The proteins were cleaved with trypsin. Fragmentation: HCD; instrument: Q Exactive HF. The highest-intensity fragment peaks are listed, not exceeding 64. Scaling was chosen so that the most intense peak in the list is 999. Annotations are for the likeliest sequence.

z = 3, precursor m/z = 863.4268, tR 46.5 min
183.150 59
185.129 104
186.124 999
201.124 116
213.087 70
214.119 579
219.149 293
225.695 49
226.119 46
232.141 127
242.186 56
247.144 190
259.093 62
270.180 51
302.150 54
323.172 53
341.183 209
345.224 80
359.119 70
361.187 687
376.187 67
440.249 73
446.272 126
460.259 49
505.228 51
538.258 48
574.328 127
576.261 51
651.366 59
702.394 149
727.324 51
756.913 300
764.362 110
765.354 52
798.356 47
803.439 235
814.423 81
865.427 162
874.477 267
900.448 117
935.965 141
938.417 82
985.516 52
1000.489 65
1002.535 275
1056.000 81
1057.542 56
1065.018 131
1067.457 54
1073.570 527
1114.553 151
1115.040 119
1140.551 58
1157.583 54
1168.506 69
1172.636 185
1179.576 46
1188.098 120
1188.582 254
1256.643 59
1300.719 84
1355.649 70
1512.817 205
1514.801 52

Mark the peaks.
232.141: y(2)
345.224: y(3)
446.272: y(4)
574.328: y(5)
702.394: y(6)
803.439: y(7)
874.477: y(8)
1002.535: y(9)
1073.570: y(10)
1172.636: y(11)
1300.719: y(12)
1512.817: y(14)
756.913: y(14)²⁺
814.423: y(15)²⁺
900.448: y(17)²⁺
935.965: y(18)²⁺
1000.489: y(19)²⁺
1065.018: y(20)²⁺
1114.553: y(21)²⁺
214.119: b(2)
361.187: b(3)
460.259: b(4)
985.516: y(9)-NH3
1056.000: y(20)-H2O²⁺
1179.576: y(22)-NH3²⁺
186.124: a(2)
213.087: internal DP
219.149: internal VF-CO
247.144: internal VF
259.093: internal EE
341.183: internal PDK
359.119: internal AGDD
376.187: internal FVE
440.249: internal PDKV
505.228: internal FVEE

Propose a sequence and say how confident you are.
NVFVEEAGDDPDKVAQATQQTLGR [confident, 99%]

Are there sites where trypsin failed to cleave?
1 left uncut: after K13.

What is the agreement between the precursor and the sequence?
The computed m/z is 863.4244; the error is therefore +2.8 ppm.